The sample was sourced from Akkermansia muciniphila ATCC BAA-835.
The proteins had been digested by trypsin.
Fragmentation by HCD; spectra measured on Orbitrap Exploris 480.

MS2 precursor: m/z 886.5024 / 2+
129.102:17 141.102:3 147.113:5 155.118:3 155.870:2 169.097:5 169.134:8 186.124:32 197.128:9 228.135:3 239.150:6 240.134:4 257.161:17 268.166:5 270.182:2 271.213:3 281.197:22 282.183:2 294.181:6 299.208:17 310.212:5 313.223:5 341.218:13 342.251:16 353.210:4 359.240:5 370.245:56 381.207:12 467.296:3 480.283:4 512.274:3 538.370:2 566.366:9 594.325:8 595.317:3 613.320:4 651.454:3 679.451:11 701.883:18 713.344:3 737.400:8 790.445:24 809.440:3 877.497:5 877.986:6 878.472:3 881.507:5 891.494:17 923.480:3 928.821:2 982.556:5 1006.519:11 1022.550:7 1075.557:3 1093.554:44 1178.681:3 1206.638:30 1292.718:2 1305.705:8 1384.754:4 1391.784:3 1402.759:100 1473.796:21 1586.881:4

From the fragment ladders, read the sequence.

The precursor m/z of 886.5024 at charge 2+ translates to a neutral mass of 1770.990 Da.

With water plus a proton (19.018) as the starting point, the y ladder from the C-terminus reads:
y1 147.113: +128.095 = K
y2 294.181: +147.068 = F
y4 480.283: +186.102 = a gap, perhaps S + V
y5 594.325: +114.042 = N
y7 790.445: +196.120 = a gap, perhaps P + V
y8 891.494: +101.049 = T
y9 1006.519: +115.025 = D
y10 1093.554: +87.035 = S
y11 1206.638: +113.084 = L/I
y12 1305.705: +99.067 = V
y13 1402.759: +97.054 = P
y14 1473.796: +71.037 = A
y15 1586.881: +113.085 = L/I
The whole peptide (MH+) lies 185.12 above the last y ion, matching a gap, perhaps G + K

Reading the b ions from the N-terminus, with a proton (1.007) as the start:
b2 186.124: +185.117 = a gap, perhaps G + K
b3 299.208: +113.084 = L/I
b4 370.245: +71.037 = A
b5 467.296: +97.051 = P
b6 566.366: +99.070 = V
b7 679.451: +113.085 = L/I
b9 881.507: +202.056 = a gap, perhaps D + S
b10 982.556: +101.049 = T
b12 1178.681: +196.125 = a gap, perhaps P + V
b13 1292.718: +114.037 = N
b14 1391.784: +99.066 = V
Difference between MH+ less water and the last b ion: 362.20 = unidentified residues

Joining the ladders at b 1391.784 and y 294.181: 87.04 = S

The steps fix (185.117 Da)LAPVLSDT(196.125 Da)NVSFK, where a mass stands for residues that they leave open. I and L are not distinguished.

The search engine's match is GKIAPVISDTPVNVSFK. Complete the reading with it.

GK weighs 185.116, for the gap of 185.117.
PV weighs 196.121, for the gap of 196.125.
Its calculated mass is 1770.988 Da, and the precursor gives 1770.990.

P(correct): 0.99
Annotation: 129.102 = y1-H2O, 147.113 = y1, 169.097 = b2-NH3, 169.134 = internal PV-CO, 186.124 = b2, 197.128 = internal PV, 268.166 = internal APV, 271.213 = a3, 281.197 = b3-H2O, 282.183 = b3-NH3, 294.181 = y2, 299.208 = b3, 310.212 = internal PVI, 313.223 = internal KIA, 342.251 = a4, 370.245 = b4, 467.296 = b5, 480.283 = y4, 512.274 = internal PVISD, 538.370 = a6, 566.366 = b6, 594.325 = y5, 613.320 = internal PVISDT, 651.454 = a7, 679.451 = b7, 701.883 = y13(2+), 737.400 = y14(2+), 790.445 = y7, 877.497 = precursor-H2O(2+), 877.986 = precursor-NH3(2+), 881.507 = b9, 891.494 = y8, 982.556 = b10, 1006.519 = y9, 1093.554 = y10, 1178.681 = b12, 1206.638 = y11, 1292.718 = b13, 1305.705 = y12, 1384.754 = y13-H2O, 1391.784 = b14, 1402.759 = y13, 1473.796 = y14, 1586.881 = y15